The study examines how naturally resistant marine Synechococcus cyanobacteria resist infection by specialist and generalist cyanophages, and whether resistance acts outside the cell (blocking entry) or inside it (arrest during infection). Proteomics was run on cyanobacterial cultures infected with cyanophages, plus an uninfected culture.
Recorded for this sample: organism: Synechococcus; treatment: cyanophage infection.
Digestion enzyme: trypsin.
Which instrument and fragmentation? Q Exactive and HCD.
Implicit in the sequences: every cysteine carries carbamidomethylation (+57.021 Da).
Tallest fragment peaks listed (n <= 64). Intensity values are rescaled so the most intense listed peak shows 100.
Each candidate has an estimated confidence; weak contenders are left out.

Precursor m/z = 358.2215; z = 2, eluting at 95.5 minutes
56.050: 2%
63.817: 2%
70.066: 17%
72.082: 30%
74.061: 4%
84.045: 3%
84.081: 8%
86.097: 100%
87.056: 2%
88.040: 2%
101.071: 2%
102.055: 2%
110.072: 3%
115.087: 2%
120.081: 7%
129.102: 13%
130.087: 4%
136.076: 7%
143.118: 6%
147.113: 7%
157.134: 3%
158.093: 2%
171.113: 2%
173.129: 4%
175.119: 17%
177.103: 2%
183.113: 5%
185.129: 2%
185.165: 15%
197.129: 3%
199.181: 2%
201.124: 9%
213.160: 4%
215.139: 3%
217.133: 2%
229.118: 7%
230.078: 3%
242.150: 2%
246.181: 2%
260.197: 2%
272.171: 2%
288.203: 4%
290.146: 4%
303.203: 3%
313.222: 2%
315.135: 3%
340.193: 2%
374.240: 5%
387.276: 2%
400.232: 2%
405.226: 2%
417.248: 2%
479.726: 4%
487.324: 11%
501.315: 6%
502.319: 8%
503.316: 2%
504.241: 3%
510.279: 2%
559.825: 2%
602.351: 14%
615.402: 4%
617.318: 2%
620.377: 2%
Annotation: 147.113 -> y1+; 246.181 -> y2+; 303.203 -> y3+; 374.240 -> y4+; 487.324 -> y5+; 602.351 -> y6+; 229.118 -> b2+; 129.102 -> y1-H2O+; 130.087 -> y1-NH3+; 201.124 -> a2+; 157.134 -> int(LA-CO); 185.129 -> int(LA); 242.150 -> int(LAG); 72.082 -> imm(V); 84.081 -> imm(K-NH3); 86.097 -> imm(L/I); 88.040 -> imm(D)
Top hit: LDLAGVK - 99%
Modifications: none; Calculated monoisotopic mass: 714.4276 Da; Matched intensity: 55%; Cleavages seen: 6 of 6; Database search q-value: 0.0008; Neutral mass: 714.428 Da; Residues whose order the peaks leave open: none